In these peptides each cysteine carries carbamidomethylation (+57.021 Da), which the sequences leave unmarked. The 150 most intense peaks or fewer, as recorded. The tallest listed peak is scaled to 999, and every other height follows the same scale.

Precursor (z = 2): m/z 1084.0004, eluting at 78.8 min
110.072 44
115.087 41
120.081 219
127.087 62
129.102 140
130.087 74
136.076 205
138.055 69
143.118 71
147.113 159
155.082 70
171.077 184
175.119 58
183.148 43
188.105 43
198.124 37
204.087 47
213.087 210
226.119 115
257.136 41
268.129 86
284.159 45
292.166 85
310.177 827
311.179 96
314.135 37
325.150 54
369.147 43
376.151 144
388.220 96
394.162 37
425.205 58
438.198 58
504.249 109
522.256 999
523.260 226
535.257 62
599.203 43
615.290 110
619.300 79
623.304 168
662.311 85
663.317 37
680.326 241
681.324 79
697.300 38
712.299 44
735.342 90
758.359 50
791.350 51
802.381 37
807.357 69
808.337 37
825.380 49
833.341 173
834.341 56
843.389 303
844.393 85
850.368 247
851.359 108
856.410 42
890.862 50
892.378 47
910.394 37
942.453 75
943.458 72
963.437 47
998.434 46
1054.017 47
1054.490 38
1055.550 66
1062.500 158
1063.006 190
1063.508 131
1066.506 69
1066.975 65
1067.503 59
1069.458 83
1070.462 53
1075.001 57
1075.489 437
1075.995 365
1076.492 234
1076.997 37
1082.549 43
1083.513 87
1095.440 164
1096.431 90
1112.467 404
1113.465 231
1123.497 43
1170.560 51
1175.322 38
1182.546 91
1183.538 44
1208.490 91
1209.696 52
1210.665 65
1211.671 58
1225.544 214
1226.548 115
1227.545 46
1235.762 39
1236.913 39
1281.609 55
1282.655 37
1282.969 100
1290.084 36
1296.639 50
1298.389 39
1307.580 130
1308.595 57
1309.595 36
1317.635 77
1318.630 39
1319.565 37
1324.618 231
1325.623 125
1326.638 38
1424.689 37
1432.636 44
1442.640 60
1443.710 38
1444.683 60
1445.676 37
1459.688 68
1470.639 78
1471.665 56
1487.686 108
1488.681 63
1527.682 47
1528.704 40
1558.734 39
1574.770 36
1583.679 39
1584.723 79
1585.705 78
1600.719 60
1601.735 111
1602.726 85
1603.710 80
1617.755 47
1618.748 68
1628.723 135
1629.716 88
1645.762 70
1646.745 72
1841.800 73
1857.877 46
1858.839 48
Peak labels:
m/z 147.113: y1 +K
m/z 310.177: y2 +Y
m/z 425.205: y3 +D
m/z 522.256: y4 +P
m/z 623.304: y5 +T
m/z 680.326: y6 +G
m/z 843.389: y7 +Y
m/z 942.453: y8 +V
m/z 1055.550: y9 +I
m/z 1170.560: y10 +D
m/z 1317.635: y11 +F
m/z 1618.748: y14 +SVD
m/z 257.136: b2 +[+43.0058]-GR
m/z 735.342: b6
m/z 850.368: b7 +D
m/z 1112.467: b9 +FD
m/z 1225.544: b10 +I
m/z 1324.618: b11 +V
m/z 1487.686: b12 +Y
m/z 1645.762: b14 +GT
m/z 129.102: y1-H2O
m/z 130.087: y1-NH3
m/z 292.166: y2-H2O
m/z 504.249: y4-H2O
m/z 662.311: y6-H2O
m/z 825.380: y7-H2O
m/z 1601.735: y14-NH3
m/z 369.147: b3-NH3
m/z 833.341: b7-NH3
m/z 1095.440: b9-NH3
m/z 1307.580: b11-NH3
m/z 1470.639: b12-NH3
m/z 1527.682: b13-NH3
m/z 1628.723: b14-NH3
m/z 1459.688: a12
m/z 1617.755: a14
m/z 1075.001: precursor-H2O++
m/z 1075.489: precursor-NH3++
m/z 213.087: int PD
m/z 314.135: int TPD
m/z 376.151: int PDY
m/z 120.081: imm. F
m/z 136.076: imm. Y
m/z 311.179: y2 isotope
m/z 523.260: y4 isotope
m/z 663.317: y6-H2O isotope
m/z 681.324: y6 isotope
m/z 834.341: b7-NH3 isotope
m/z 844.393: y7 isotope
m/z 943.458: y8 isotope
m/z 1075.995: precursor-NH3++ isotope
m/z 1076.492: precursor-NH3++ 2nd isotope
m/z 1076.997: precursor-NH3++ 3rd isotope
m/z 1113.465: b9 isotope
m/z 1226.548: b10 isotope
m/z 1227.545: b10 2nd isotope
m/z 1308.595: b11-NH3 isotope
m/z 1309.595: b11-NH3 2nd isotope
m/z 1318.630: y11 isotope
m/z 1325.623: b11 isotope
m/z 1488.681: b12 isotope
m/z 1602.726: y14-NH3 isotope
m/z 1629.716: b14-NH3 isotope
Peptide matches: {"[+43.0058]-GREYSVDFDIVYGTPDYK": "very likely, 85%", "another sequence or form": "long shot, 15%"}
Modified residues: carbamylation on the N-terminus | Calculated mass: 2165.9906 Da | Precursor mass error: -2.0 ppm | Share of listed intensity explained: 64% | Bond coverage: 14 of 17 | Neutral mass: 2165.986 Da

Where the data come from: Protease used: trypsin. Tandem mass spectra were obtained on LTQ Orbitrap Velos.